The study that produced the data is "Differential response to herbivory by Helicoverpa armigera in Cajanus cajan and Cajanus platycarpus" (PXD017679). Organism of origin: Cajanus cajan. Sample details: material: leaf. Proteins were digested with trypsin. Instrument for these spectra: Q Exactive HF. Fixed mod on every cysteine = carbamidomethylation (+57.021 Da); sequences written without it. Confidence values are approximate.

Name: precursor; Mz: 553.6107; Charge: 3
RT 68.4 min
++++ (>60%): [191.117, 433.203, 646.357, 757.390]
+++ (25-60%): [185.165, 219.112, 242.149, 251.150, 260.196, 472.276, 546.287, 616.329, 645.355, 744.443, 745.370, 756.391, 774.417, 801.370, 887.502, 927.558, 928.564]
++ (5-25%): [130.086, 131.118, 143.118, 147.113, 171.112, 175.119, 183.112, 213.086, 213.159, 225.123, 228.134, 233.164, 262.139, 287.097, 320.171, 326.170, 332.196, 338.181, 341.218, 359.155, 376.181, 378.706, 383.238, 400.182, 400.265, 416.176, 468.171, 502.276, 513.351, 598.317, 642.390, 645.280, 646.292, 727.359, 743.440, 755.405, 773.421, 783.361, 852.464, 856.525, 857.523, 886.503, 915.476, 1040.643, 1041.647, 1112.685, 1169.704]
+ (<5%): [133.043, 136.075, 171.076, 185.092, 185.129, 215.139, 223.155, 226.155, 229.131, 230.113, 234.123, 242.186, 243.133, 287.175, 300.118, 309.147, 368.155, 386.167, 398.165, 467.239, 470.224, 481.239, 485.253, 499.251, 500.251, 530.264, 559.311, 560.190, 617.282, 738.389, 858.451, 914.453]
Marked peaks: 147.113 = y1 +K | 260.196 = y2 +L | 472.276 = y4 +PD | 559.311 = y5 +S | 616.329 = y6 +G | 745.370 = y7 +E | 858.451 = y8 +L | 915.476 = y9 +G | 251.150 = b2 +LH | 338.181 = b3 +S | 485.253 = b4 +F | 645.280 = b5 +C | 801.370 = b7 +VG | 914.453 = b8 +L | 130.086 = y1-NH3 | 242.186 = y2-H2O | 598.317 = y6-H2O | 727.359 = y7-H2O | 320.171 = b3-H2O | 467.239 = b4-H2O | 234.123 = b4-H2O(2+) | 783.361 = b7-H2O | 223.155 = a2 | 617.282 = a5 | 300.118 = int SPD | 326.170 = int PDL | 133.043 = imm. C(cam)
Proposed peptides: {"LHSFCVGLEGSPDLK": 0.99}
Molecular formula: C73H115N19O23S | Theoretical neutral mass: 1657.8134 Da | Precursor mass error: -1.9 ppm | Intensity explained: 22% | Bond coverage: 12 of 14 | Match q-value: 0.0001 | Taxon: Cajanus cajan